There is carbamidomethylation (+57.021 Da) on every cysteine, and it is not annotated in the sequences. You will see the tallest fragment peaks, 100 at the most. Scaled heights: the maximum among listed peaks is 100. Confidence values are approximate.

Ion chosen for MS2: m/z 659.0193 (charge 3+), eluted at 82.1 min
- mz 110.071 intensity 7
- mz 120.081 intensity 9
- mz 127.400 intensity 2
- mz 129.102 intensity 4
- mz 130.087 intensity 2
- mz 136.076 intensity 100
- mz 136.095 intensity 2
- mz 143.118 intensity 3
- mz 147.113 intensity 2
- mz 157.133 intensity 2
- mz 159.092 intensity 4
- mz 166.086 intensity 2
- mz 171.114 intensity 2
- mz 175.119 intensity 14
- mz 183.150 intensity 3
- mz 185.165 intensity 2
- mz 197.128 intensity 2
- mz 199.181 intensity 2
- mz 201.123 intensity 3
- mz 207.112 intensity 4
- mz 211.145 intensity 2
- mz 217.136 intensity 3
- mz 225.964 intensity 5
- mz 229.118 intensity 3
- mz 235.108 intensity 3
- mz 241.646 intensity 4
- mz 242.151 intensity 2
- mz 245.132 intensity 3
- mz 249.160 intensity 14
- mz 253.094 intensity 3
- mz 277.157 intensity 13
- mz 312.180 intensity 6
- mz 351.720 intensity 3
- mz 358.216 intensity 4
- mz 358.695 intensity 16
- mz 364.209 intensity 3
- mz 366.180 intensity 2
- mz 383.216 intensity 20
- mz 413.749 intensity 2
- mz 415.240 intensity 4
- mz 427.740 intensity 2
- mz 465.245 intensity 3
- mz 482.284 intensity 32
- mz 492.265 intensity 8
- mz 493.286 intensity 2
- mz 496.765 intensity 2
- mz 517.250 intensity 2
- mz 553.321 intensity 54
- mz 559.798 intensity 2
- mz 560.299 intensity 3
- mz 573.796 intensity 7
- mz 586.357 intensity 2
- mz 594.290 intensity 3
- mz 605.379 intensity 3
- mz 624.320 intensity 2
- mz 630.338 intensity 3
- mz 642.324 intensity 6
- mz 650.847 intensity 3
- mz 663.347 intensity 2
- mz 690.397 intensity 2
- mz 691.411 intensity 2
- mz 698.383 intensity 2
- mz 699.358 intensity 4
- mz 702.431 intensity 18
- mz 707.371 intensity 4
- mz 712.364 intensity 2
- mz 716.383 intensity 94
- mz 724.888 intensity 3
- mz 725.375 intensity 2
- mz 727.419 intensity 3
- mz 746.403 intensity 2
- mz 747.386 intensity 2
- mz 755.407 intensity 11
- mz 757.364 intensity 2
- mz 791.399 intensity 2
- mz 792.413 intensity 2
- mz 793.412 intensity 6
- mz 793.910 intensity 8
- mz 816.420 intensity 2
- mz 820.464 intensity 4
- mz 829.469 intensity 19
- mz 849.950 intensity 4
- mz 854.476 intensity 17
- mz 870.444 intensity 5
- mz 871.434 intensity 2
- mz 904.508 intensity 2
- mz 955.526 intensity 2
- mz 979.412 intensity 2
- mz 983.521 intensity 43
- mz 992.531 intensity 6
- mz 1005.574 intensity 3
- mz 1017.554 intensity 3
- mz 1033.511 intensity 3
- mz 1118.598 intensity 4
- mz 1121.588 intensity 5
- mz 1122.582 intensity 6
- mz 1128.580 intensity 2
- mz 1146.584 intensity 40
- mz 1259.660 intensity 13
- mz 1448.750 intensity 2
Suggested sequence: YLLHDLVEYIYAVAHR (firm, 99%)
Modified residues: none
Backbone bonds with an ion: 14 of 15
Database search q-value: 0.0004
Order not fixed by the main ion series: Y1-L2
Assignments:
| m/z | ion |
|---|---|
| 110.071 | immonium H |
| 136.076 | immonium Y |
| 143.118 | int AV-CO |
| 171.114 | int AV |
| 175.119 | y1 |
| 201.123 | int DL-CO |
| 207.112 | int YA-CO |
| 229.118 | int DL |
| 235.108 | int YA |
| 241.646 | y4²⁺ |
| 242.151 | int AVA |
| 249.160 | a2 |
| 253.094 | int HD |
| 277.157 | b2 |
| 312.180 | y2 |
| 358.695 | y6²⁺ |
| 366.180 | int LHD |
| 383.216 | y3 |
| 415.240 | y7²⁺ |
| 427.740 | b7²⁺ |
| 465.245 | int HDLV |
| 482.284 | y4 |
| 492.265 | b8²⁺ |
| 496.765 | y8²⁺ |
| 553.321 | y5 |
| 573.796 | b9²⁺ |
| 624.320 | b5-H2O |
| 630.338 | b10²⁺ |
| 642.324 | b5 |
| 699.358 | y6-NH3 |
| 716.383 | y6 |
| 724.888 | y12²⁺ |
| 727.419 | a6 |
| 747.386 | b12²⁺ |
| 755.407 | b6 |
| 793.412 | y13²⁺ |
| 793.910 | y13²⁺ iso1 |
| 829.469 | y7 |
| 849.950 | y14²⁺ |
| 854.476 | b7 |
| 955.526 | a8 |
| 983.521 | b8 |
| 992.531 | y8 |
| 1121.588 | y9 |
| 1122.582 | y9 iso1 |
| 1128.580 | b9-H2O |
| 1146.584 | b9 |
| 1259.660 | b10 |
| 1448.750 | y12 |

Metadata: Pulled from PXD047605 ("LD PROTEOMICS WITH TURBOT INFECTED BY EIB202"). Sample species: Scophthalmus maximus. The digest was prepared with trypsin. Fragmentation: HCD; instrument: Q Exactive HF.